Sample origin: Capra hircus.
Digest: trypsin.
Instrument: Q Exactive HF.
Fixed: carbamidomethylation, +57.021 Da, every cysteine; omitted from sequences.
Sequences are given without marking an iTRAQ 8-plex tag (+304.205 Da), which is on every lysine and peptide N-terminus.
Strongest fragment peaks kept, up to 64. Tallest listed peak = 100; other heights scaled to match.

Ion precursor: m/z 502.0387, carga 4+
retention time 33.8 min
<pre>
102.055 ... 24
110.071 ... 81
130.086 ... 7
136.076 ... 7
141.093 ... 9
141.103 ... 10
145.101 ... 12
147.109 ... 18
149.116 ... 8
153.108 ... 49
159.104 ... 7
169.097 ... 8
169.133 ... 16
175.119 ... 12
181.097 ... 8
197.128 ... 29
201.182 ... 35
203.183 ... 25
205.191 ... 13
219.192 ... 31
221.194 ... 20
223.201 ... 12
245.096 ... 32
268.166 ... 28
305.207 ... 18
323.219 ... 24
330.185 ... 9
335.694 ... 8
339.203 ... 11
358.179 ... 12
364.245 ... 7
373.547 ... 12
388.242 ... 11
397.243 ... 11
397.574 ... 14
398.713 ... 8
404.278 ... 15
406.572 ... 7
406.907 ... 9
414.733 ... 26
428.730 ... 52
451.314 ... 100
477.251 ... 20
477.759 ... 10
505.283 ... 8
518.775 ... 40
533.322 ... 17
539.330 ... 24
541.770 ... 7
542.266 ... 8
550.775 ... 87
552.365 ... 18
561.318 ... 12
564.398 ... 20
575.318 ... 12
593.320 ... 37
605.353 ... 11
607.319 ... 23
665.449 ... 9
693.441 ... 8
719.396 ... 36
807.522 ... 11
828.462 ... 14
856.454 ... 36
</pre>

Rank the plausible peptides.
TAQNHPM[Oxidation]LVELK (confidence 99%)

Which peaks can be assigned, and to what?
mz,ion
102.06,imm E
110.07,imm H
358.18,int(PM[Oxidation]L)
388.24,y4-NH3^2
428.73,b5^2
451.31,y1
477.25,b6^2
541.77,b7-H2O^2
542.27,b7-NH3^2
550.78,b7^2
564.40,y2
605.35,b3
607.32,b8^2
693.44,y3
719.40,b4
828.46,a5
856.45,b5

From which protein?
U6 snRNA-associated Sm-like protein LSm4 (LSM4, A0A452E616), residues 21 to 32.

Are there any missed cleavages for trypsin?
Missed sites: 0.

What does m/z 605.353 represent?
The ion at m/z 605.353 is b3, corresponding to the first 3 residues (TAQ), charge 1+.

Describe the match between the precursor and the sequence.
That is an error of -1.5 ppm, since the calculated m/z is 502.0395.